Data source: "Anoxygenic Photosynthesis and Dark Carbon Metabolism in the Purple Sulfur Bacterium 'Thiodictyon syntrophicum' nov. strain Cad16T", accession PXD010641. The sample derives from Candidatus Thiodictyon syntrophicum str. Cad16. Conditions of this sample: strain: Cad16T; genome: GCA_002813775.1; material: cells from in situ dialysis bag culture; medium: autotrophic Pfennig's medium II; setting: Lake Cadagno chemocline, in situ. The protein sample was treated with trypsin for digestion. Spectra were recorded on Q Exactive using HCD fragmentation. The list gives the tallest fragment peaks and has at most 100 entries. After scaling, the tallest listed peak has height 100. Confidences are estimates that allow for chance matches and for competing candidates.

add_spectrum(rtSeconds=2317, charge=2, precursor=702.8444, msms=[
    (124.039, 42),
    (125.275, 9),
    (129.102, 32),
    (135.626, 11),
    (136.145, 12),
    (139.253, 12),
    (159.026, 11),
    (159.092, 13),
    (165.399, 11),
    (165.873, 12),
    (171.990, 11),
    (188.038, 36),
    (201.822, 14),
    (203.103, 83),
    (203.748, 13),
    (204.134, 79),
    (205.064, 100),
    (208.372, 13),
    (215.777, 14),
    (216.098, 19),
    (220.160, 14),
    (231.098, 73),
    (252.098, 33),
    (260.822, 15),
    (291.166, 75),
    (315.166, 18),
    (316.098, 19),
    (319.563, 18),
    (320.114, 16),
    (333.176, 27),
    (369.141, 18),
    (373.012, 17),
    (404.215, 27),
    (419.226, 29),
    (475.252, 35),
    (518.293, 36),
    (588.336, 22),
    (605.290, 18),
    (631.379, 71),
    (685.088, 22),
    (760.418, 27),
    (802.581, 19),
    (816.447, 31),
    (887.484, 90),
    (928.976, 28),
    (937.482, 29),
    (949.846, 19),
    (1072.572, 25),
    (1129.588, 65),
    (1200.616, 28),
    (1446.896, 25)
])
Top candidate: GM(+15.99)AGGQALDLAAEGK
Probability correct: 0.99
Other contenders: none in contention
Precursor mass error: +2.0 ppm | Taxon: Candidatus Thiodictyon
Matched peaks: 204.134 (y2+) | 333.176 (y3+) | 404.215 (y4+) | 475.252 (y5+) | 588.336 (y6+) | 816.447 (y8+) | 887.484 (y9+) | 1072.572 (y11+) | 1129.588 (y12+) | 1200.616 (y13+) | 205.064 (b2+) | 129.102 (y1-H2O+) | 315.166 (y3-H2O+)